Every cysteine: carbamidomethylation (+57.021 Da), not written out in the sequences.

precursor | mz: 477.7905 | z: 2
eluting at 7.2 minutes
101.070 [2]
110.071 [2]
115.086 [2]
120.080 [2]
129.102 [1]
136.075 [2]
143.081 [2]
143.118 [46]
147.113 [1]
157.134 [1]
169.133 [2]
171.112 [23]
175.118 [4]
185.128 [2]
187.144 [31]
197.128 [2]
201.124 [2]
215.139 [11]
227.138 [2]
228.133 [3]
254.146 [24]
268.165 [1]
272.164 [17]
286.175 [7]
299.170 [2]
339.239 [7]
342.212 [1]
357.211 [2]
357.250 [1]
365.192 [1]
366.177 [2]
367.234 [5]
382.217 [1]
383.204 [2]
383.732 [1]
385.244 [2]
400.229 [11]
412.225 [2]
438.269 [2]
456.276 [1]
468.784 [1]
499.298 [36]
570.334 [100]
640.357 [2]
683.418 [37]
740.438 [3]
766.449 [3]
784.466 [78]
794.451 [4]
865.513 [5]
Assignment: AVTLAVQPR (0.99)
PTMs: none
Theoretical neutral mass: 953.5658 Da
Matched intensity: 81%
Backbone bonds with an ion: 6 of 8
Assigned peaks:
101.070 [2] immonium Q
110.071 [2] ?
115.086 [2] ?
120.080 [2] ?
129.102 [1] ?
136.075 [2] ?
143.081 [2] ?
143.118 [46] a2
147.113 [1] ?
157.134 [1] int LA-CO
169.133 [2] ?
171.112 [23] b2
175.118 [4] y1
185.128 [2] int LA
187.144 [31] int TL-CO
197.128 [2] int TL-H2O
201.124 [2] int VT
215.139 [11] int TL
227.138 [2] ?
228.133 [3] int VQ
254.146 [24] b3-H2O
268.165 [1] int TLA-H2O
272.164 [17] ?
286.175 [7] int TLA
299.170 [2] int AVQ
339.239 [7] ?
342.212 [1] y6++
357.211 [2] ?
357.250 [1] a4
365.192 [1] ?
366.177 [2] ?
367.234 [5] b4-H2O
382.217 [1] y3-H2O
383.204 [2] y3-NH3
383.732 [1] y7-H2O++
385.244 [2] b4
400.229 [11] y3
412.225 [2] ?
438.269 [2] b5-H2O
456.276 [1] b5
468.784 [1] precursor-H2O++
499.298 [36] y4
570.334 [100] y5
640.357 [2] ?
683.418 [37] ?
740.438 [3] ?
766.449 [3] y7-H2O
784.466 [78] y7
794.451 [4] ?
865.513 [5] ?

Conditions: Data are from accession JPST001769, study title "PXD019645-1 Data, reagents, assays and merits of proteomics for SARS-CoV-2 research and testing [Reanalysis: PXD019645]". Digestion of the proteins employed trypsin. Spectrometer: Orbitrap Fusion Lumos.